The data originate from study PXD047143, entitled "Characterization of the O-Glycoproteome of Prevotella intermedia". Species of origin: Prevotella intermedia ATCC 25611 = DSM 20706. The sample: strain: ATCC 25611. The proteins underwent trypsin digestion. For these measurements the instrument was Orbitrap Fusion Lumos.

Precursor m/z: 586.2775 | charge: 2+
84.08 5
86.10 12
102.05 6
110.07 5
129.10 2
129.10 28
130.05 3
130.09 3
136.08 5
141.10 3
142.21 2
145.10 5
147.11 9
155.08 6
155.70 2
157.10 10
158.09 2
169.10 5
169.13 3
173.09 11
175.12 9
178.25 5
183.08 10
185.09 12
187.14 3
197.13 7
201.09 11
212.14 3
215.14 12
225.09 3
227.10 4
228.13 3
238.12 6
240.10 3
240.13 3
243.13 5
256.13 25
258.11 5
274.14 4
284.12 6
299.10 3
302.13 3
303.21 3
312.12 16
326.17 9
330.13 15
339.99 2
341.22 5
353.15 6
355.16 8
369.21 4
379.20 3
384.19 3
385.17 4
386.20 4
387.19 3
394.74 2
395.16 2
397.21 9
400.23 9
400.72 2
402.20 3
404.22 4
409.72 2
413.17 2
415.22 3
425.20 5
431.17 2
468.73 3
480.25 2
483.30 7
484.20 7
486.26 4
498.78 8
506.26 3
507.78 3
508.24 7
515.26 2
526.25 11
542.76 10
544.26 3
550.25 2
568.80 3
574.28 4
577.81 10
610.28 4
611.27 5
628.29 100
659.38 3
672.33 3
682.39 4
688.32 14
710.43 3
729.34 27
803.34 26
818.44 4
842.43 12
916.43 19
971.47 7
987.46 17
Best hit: SPALDNC[Propionamide]PQR
Chance of being right: 90%
Elemental formula: C47H78N16O17S; Monoisotopic mass: 1170.5452 Da; Precursor mass error: -4.0 ppm; Share of listed intensity explained: 27%; Bond coverage: 8 of 9; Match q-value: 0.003; Protein match: Small ribosomal subunit protein uS12 (rpsL, A0A0H5B2T7); Residues the ladder does not order: P8-Q9
Annotated peaks: 175.12 = y1+; 400.23 = y3+; 574.28 = y4+; 688.32 = y5+; 803.34 = y6+; 916.43 = y7+; 987.46 = y8+; 542.76 = y9++; 185.09 = b2+; 256.13 = b3+; 369.21 = b4+; 158.09 = y1-NH3+; 238.12 = b3-H2O+; 157.10 = a2+; 228.13 = a3+; 341.22 = a4+; 397.21 = int. PALD; 86.10 = Imm-L/I